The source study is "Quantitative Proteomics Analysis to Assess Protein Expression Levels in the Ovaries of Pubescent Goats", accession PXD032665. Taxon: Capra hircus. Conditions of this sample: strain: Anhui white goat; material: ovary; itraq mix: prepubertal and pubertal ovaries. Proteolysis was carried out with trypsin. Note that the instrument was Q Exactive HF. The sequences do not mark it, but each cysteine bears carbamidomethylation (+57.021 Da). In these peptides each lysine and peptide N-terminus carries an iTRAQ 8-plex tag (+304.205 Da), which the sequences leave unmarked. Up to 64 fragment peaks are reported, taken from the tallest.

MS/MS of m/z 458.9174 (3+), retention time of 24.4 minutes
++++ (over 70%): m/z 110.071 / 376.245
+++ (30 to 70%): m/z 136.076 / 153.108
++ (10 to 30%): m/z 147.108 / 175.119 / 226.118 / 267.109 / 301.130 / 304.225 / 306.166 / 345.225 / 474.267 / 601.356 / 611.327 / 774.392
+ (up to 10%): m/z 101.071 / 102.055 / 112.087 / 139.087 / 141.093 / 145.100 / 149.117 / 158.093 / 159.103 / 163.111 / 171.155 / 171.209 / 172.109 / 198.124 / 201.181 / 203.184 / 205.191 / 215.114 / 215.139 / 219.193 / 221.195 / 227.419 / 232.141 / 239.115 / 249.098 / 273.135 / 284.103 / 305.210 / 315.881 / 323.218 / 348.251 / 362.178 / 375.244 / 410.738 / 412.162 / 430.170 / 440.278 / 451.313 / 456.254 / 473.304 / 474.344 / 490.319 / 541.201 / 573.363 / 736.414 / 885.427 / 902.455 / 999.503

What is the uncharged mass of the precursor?
By the relation M = (m/z − 1.00728) × 3, M is 1373.730 Da.

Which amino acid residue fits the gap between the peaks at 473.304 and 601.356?
The spacing of 128.052 matches glutamine (Q), whose residue mass is 128.059.

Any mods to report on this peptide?
Nope.

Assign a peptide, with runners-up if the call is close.
APQYHEIGR - 0.99

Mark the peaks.
imm. Q at 101.071, imm. E at 102.055, imm. H at 110.071, imm. R-17 at 112.087, imm. Y at 136.076, y1-17 at 158.093, y1 at 175.119, int PQ-28 at 198.124, y2-17 at 215.114, int PQ at 226.118, y2 at 232.141, int HE-28 at 239.115, int HE-18 at 249.098, int HE at 267.109, int YH-28 at 273.135, int YH at 301.130, y5(2+) at 306.166, y3 at 345.225, a1 at 348.251, b1 at 376.245, int YHE-18 at 412.162, int YHE at 430.170, y4-18 at 456.254, b2 at 473.304, y4 at 474.267, a3 at 573.363, b3 at 601.356, y5 at 611.327, y6 at 774.392, y7-17 at 885.427, y7 at 902.455, y8 at 999.503

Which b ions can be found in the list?
b1, b2 and b3.